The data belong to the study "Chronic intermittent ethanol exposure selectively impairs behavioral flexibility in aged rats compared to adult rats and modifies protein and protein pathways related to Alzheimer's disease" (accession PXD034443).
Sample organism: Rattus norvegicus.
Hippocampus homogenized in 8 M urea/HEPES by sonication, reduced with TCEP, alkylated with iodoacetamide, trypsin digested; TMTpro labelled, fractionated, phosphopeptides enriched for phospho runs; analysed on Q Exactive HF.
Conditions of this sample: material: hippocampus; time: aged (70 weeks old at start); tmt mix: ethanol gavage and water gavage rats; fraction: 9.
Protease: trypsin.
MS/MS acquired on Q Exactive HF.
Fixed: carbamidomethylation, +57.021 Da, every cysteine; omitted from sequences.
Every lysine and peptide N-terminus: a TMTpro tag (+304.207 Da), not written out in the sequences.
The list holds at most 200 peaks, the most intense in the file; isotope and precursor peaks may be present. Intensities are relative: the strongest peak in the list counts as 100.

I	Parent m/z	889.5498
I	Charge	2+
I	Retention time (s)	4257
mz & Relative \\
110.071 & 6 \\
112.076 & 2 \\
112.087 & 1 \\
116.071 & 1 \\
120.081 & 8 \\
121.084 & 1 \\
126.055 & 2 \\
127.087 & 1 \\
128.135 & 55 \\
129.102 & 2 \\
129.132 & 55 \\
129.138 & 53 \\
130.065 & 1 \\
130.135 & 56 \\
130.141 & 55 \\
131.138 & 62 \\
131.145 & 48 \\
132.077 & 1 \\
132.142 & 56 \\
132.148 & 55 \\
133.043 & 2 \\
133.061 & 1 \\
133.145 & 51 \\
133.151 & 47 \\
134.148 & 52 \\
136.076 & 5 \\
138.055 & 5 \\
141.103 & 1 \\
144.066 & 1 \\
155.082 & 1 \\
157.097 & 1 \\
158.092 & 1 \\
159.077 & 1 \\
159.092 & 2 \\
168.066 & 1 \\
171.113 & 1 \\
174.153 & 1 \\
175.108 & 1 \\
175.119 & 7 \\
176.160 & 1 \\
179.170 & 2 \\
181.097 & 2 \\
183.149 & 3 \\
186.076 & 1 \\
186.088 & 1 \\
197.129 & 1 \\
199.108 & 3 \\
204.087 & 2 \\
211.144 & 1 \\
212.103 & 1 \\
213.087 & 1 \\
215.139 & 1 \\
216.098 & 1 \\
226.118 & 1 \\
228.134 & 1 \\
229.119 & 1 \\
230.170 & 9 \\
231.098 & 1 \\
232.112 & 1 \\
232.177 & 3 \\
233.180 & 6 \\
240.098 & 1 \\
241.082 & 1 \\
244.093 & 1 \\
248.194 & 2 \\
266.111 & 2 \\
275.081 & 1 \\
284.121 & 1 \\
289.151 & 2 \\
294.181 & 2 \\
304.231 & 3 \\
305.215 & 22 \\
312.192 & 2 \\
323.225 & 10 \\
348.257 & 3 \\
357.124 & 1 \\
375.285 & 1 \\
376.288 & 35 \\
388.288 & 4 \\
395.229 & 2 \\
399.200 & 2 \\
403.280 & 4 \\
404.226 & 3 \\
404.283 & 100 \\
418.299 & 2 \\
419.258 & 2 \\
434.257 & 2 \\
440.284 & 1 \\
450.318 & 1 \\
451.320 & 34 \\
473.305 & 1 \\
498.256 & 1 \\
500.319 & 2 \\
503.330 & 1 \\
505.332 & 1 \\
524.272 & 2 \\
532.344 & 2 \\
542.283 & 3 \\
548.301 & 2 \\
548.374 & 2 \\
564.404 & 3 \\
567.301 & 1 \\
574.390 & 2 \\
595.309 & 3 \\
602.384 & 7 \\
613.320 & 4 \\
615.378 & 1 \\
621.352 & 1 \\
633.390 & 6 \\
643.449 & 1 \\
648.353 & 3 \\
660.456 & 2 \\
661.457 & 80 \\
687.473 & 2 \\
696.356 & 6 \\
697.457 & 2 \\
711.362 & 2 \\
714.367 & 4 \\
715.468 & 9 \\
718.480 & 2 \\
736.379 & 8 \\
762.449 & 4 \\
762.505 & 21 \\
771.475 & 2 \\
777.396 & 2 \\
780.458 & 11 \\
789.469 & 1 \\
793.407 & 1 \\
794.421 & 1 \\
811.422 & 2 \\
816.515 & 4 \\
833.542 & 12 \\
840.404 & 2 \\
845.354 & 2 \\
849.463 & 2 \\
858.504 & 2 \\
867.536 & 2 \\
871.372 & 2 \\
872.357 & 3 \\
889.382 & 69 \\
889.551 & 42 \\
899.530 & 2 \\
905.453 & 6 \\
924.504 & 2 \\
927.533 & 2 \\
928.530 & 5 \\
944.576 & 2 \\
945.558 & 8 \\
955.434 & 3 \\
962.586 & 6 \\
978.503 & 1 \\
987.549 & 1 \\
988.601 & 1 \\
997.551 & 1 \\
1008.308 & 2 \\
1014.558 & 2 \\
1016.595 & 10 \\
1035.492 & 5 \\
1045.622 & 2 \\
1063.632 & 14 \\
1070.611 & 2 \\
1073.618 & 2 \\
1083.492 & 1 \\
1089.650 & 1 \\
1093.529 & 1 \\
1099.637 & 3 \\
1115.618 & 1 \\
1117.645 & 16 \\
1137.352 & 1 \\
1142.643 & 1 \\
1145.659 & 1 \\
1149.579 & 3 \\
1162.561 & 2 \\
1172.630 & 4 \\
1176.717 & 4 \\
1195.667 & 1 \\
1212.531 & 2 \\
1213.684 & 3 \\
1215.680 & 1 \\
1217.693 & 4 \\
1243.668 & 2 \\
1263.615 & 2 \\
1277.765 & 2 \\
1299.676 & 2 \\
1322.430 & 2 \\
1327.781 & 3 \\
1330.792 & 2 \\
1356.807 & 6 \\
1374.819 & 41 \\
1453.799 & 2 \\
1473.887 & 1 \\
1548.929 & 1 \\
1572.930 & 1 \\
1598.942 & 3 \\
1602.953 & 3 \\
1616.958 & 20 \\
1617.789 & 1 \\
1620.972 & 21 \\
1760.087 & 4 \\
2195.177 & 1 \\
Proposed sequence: VPTITEATPIK
Match probability: 99%
Calculated mass: 1777.0846 Da; Precursor error: +0.2 ppm; Bonds covered: 10 of 10; Protein: Ankyrin-3 (Ank3, O70511); Residues the ladder does not order: none
Fragment assignments: 404.283 -> b1, 661.457 -> y3, 131.138 -> tag reporter, 132.142 -> tag reporter, 130.135 -> tag reporter, 130.141 -> tag reporter, 129.132 -> tag reporter, 128.135 -> tag reporter, 132.148 -> tag reporter, 129.138 -> tag reporter, 134.148 -> tag reporter, 133.145 -> tag reporter, 131.145 -> tag reporter, 133.151 -> tag reporter, 889.551 -> parent++, 1374.819 -> y10, 376.288 -> a1, 451.320 -> y1, 305.215 -> intact tag, 762.505 -> y4, 1117.645 -> b8, 1063.632 -> y7, 833.542 -> y5, 1016.595 -> b7, 715.468 -> b4, 945.558 -> b6, 602.384 -> b3, 962.586 -> y6, 1356.807 -> y10-H2O, 816.515 -> b5, 1176.717 -> y8, 613.320 -> PTITEA internal, 1099.637 -> b8-H2O, 542.283 -> PTITE internal, 564.404 -> y2, 199.108 -> PT internal, 183.149 -> PI-CO internal, 1327.781 -> b10, 294.181 -> PTI-H2O internal, 687.473 -> a4, 181.097 -> PT-H2O internal, 697.457 -> b4-H2O, 312.192 -> PTI internal, 1277.765 -> y9, 574.390 -> a3, 1045.622 -> y7-H2O, 944.576 -> y6-H2O, 643.449 -> y3-H2O, 211.144 -> PI internal, 171.113 -> PT-CO internal, 215.139 -> TI internal, 1089.650 -> a8, 213.087 -> TE-H2O internal, 231.098 -> TE internal, 197.129 -> TI-H2O internal, 988.601 -> a7